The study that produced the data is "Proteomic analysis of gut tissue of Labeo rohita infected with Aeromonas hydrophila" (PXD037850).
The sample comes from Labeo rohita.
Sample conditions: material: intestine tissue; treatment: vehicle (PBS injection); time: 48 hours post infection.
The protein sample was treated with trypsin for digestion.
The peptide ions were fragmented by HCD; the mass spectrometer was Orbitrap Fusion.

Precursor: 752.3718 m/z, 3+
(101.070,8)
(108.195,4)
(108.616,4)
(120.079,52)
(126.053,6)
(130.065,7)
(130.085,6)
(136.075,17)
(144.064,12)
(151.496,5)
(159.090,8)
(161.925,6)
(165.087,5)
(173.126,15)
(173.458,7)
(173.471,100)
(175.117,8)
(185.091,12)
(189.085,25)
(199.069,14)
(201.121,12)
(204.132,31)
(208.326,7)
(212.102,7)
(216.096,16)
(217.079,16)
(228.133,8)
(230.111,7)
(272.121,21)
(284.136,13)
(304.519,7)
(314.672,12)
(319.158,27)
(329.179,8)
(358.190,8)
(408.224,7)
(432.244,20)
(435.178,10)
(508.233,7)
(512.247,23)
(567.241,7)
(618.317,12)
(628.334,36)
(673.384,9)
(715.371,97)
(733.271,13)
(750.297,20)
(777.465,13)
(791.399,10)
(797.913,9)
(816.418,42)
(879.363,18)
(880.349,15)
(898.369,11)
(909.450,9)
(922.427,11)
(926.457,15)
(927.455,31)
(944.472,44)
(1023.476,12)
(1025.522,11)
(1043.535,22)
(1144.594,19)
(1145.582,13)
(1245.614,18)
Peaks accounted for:
* 204.132 = y2
* 319.158 = y3
* 432.244 = y4
* 618.317 = y5
* 715.371 = y6
* 358.190 = y6^2+
* 816.418 = y7
* 944.472 = y8
* 1043.535 = y9
* 1144.594 = y10
* 217.079 = b2
* 750.297 = b7
* 130.085 = y1-NH3
* 926.457 = y8-H2O
* 927.455 = y8-NH3
* 1025.522 = y9-H2O
* 199.069 = b2-H2O
* 733.271 = b7-NH3
* 879.363 = b8-H2O
* 189.085 = a2
* 173.126 = int. TV-CO
* 201.121 = int. TV
* 212.102 = int. QT-H2O
* 216.096 = int. TN
* 228.133 = int. VQ
* 230.111 = int. QT
* 284.136 = int. PW
* 329.179 = int. TVQ
* 408.224 = int. FFI
* 512.247 = int. PWLD
* 101.070 = imm Q
* 120.079 = imm F
* 159.090 = imm W
Peptide call: DTNGSQFFITTVQTPWLDGK
Reliability: secure
Alternatives: none
Modifications: none; Molecular formula: C102H151N25O33; Calculated mass: 2254.0906 Da; Error: +1.3 ppm; Bonds covered: 11 of 19; Order taken from the database: D1-T2, N3-F7, F8-T10, G19-K20